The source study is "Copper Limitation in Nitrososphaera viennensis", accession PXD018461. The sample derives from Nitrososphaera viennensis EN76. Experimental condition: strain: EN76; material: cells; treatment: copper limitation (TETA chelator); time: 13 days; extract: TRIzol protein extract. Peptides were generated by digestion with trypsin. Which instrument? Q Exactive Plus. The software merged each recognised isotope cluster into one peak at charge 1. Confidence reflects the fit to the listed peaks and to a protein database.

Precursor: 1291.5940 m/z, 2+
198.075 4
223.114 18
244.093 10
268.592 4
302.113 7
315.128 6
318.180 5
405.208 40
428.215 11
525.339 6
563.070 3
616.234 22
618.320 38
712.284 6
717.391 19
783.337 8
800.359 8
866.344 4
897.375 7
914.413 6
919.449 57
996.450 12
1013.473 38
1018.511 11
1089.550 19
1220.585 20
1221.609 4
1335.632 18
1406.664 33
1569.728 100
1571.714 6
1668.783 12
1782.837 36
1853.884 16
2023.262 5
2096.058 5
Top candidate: DWANELANVYADMAVSDVNVSGNK
Reliability: very high
Lower-ranked matches: none found
Monoisotopic mass: 2581.1755 Da
Precursor mass error: -0.8 ppm
Explained intensity: 91%
Bonds covered: 16 of 23
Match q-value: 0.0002
What each peak is: NE internal = 244.093, b2 = 302.113, ANE internal = 315.128, y3 = 318.180, y4 = 405.208, ANEL internal = 428.215, b5 = 616.234, y6 = 618.320, b6-17 = 712.284, y7 = 717.391, b7-17 = 783.337, b7 = 800.359, b8-17 = 897.375, b8 = 914.413, y9 = 919.449, b9-17 = 996.450, b9 = 1013.473, y10 = 1018.511, y11 = 1089.550, y12 = 1220.585, y13 = 1335.632, y14 = 1406.664, y15 = 1569.728, y16 = 1668.783, y17 = 1782.837, y18 = 1853.884